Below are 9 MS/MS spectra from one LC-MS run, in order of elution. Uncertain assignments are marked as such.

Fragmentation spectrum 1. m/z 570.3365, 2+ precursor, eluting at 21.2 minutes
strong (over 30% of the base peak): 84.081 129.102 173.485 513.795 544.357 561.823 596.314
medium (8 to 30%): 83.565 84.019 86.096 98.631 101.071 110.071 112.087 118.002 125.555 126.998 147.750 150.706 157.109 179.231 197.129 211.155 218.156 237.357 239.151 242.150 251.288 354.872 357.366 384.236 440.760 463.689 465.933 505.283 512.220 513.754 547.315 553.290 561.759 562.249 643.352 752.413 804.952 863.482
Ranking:
1. RVQPDRKQL	favoured
Measured neutral mass: 1138.658 Da
Labelled peaks: 84.081 imm. K-NH3; 86.096 imm. L/I; 101.071 imm. Q; 112.087 imm. R-NH3; 239.151 b2-NH3; 242.150 y2-H2O; 384.236 b3; 440.760 b7(2+); 544.357 y4; 561.823 p-NH3(2+); 596.314 b5; 752.413 b6; 863.482 b7-NH3

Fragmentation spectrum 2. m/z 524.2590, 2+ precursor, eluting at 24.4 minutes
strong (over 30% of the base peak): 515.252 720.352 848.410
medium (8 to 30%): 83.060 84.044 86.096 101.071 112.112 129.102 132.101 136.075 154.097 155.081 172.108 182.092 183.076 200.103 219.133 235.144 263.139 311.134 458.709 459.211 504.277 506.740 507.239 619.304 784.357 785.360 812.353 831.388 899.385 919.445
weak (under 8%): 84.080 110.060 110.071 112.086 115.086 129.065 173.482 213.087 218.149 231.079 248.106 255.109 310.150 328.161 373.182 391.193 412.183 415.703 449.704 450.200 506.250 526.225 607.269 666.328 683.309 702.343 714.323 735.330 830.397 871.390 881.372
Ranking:
1. QAQTDRESL	secure
Error: +4.0 ppm
Backbone bonds with an ion: 7 of 8
Measured neutral mass: 1046.503 Da
Labelled peaks: 84.044 imm. E-H2O; 86.096 imm. L/I; 101.071 a1; 112.086 imm. R-NH3; 132.101 y1; 172.108 a2; 182.092 b2-H2O; 183.076 b2-NH3; 200.103 b2; 219.133 y2; 311.134 b3-NH3; 328.161 b3; 373.182 int(TDR); 412.183 b4-NH3; 415.703 y7-H2O(2+); 449.704 b8-H2O(2+); 450.200 b8-NH3(2+); 458.709 b8(2+); 504.277 y4; 515.252 p-H2O(2+); 526.225 b5-H2O; 619.304 y5; 683.309 b6-NH3; 702.343 y6-H2O; 720.352 y6; 812.353 b7-NH3; 830.397 y7-H2O; 831.388 y7-NH3; 848.410 y7; 899.385 b8-NH3; 919.445 y8

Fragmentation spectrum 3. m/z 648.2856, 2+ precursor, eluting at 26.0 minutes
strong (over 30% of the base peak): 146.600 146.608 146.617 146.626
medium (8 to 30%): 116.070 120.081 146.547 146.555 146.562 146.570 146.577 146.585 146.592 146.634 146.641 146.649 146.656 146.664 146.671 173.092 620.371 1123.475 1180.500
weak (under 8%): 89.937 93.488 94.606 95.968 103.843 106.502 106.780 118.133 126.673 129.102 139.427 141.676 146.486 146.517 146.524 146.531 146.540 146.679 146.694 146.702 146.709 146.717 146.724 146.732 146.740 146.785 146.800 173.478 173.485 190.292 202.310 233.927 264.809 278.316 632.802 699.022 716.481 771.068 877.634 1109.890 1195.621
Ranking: none found
Measured neutral mass: 1294.557 Da

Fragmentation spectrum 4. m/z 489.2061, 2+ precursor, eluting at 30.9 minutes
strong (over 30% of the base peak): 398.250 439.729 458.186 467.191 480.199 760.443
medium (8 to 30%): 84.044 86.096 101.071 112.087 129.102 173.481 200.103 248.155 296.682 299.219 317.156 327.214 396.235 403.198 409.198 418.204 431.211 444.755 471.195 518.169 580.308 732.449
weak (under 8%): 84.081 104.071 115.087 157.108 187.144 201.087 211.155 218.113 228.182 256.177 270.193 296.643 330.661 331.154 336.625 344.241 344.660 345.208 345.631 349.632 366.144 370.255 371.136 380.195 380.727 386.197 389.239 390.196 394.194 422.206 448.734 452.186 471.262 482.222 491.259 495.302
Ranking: unidentified
Measured neutral mass: 976.398 Da

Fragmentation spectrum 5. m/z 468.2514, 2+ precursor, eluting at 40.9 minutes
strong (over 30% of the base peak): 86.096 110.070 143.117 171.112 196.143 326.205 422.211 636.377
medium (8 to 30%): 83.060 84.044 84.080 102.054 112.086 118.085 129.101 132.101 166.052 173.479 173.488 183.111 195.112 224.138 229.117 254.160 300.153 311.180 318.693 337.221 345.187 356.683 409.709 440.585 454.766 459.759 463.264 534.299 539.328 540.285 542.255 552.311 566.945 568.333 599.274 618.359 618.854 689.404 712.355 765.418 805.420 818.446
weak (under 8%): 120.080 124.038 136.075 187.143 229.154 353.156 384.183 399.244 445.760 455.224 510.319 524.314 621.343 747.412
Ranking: not identified
Measured neutral mass: 934.488 Da

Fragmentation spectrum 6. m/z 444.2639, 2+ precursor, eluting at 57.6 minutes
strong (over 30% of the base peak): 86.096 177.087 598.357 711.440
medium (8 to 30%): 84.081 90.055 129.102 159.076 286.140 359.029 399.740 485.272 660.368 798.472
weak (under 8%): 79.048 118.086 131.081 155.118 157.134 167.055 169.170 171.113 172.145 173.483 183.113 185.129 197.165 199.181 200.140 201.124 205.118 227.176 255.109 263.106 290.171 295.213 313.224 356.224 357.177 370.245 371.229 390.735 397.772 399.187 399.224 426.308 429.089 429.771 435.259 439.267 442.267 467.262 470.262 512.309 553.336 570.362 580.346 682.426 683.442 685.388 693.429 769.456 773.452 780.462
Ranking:
1. KALGDLISA	probable
Error: +1.0 ppm
Backbone bonds with an ion: 7 of 8
Measured neutral mass: 886.513 Da
Labelled peaks: 84.081 imm. K-NH3; 86.096 imm. L/I; 90.055 y1; 157.134 int(AL-CO); 159.076 y2-H2O; 171.113 int(LG); 172.145 a2; 177.087 y2; 183.113 b2-NH3; 185.129 int(AL); 199.181 int(LI-CO); 200.140 b2; 201.124 int(IS); 227.176 int(LI); 286.140 int(LGD); 290.171 y3; 295.213 b3-H2O; 313.224 b3; 356.224 b7(2+); 357.177 int(ALGD); 370.245 b4; 390.735 b8-H2O(2+); 399.224 int(LGDL); 399.740 b8(2+); 435.259 p-H2O(2+); 467.262 b5-H2O; 485.272 b5; 570.362 a6; 580.346 b6-H2O; 598.357 b6; 683.442 a7; 693.429 b7-H2O; 711.440 b7; 780.462 b8-H2O; 798.472 b8

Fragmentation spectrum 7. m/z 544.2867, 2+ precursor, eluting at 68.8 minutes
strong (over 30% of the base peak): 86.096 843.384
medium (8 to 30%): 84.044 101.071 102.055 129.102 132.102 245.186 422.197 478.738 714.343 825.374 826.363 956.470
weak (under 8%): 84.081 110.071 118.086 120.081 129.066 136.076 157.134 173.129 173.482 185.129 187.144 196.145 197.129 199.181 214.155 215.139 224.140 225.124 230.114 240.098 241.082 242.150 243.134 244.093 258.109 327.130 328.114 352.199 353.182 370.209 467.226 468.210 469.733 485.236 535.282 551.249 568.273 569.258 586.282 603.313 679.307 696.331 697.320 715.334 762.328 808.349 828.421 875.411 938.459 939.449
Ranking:
1. QLQDTQELL	secure
Error: +2.9 ppm
Backbone bonds with an ion: 7 of 8
Measured neutral mass: 1086.559 Da
Labelled peaks: 84.044 imm. E-H2O; 86.096 imm. L/I; 101.071 a1; 102.055 imm. E; 132.102 y1; 214.155 a2; 215.139 int(EL-CO); 224.140 b2-H2O; 225.124 b2-NH3; 230.114 int(TQ); 240.098 int(QE-H2O); 242.150 b2; 243.134 int(EL); 244.093 int(QD); 245.186 y2; 258.109 int(QE); 352.199 b3-H2O; 353.182 b3-NH3; 370.209 b3; 467.226 b4-H2O; 468.210 b4-NH3; 485.236 b4; 535.282 p-H2O(2+); 568.273 b5-H2O; 569.258 b5-NH3; 586.282 b5; 696.331 b6-H2O; 697.320 b6-NH3; 714.343 b6; 825.374 b7-H2O; 826.363 b7-NH3; 843.384 b7; 938.459 b8-H2O; 939.449 b8-NH3; 956.470 b8

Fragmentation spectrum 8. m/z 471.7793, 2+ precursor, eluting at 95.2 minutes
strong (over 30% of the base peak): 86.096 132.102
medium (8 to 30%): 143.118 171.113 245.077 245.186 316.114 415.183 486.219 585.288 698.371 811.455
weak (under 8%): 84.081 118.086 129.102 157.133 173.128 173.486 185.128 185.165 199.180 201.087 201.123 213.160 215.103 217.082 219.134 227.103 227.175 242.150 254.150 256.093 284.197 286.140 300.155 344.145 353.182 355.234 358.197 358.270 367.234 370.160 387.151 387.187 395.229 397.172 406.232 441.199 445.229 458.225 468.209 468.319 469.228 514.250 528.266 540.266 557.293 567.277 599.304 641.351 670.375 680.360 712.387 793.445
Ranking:
1. AVDEAVILL	secure
Error: +0.7 ppm
Backbone bonds with an ion: 7 of 8
Measured neutral mass: 941.544 Da
Labelled peaks: 86.096 imm. L/I; 132.102 y1; 143.118 a2; 171.113 b2; 185.165 int(VI-CO); 201.087 int(EA); 213.160 int(VI); 215.103 int(VD); 217.082 int(DE-CO); 227.175 y2-H2O; 245.077 int(DE); 245.186 y2; 284.197 int(AVI); 286.140 b3; 300.155 int(EAV); 316.114 int(DEA); 344.145 int(VDE); 358.270 y3; 387.187 a4; 397.172 b4-H2O; 415.183 b4; 458.225 a5; 468.209 b5-H2O; 486.219 b5; 557.293 a6; 567.277 b6-H2O; 585.288 b6; 670.375 a7; 680.360 b7-H2O; 698.371 b7; 793.445 b8-H2O; 811.455 b8

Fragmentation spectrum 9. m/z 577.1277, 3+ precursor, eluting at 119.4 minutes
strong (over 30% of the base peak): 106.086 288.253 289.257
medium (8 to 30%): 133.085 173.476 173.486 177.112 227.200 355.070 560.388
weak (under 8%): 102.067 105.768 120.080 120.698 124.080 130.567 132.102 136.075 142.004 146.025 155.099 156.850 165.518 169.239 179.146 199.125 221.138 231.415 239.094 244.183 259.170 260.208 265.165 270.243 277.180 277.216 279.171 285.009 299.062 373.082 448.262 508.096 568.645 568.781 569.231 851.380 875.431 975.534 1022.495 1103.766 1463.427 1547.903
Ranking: unknown
Measured neutral mass: 1728.361 Da

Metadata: Sampled organism(s): Homo sapiens. The sample: run type: fraction series; strain: SK-N-MC expressing HLA-A*02:01; material: cells; health: Ewing sarcoma; treatment: interferon gamma; dose: 100 IU/mL; time: 24 h; extract: HLA class I peptides (bb7.2 immunoprecipitation); fraction: 9. Was there a digestion step? No, the peptides were measured without protease treatment. How were the spectra acquired? On Orbitrap Fusion, using HCD.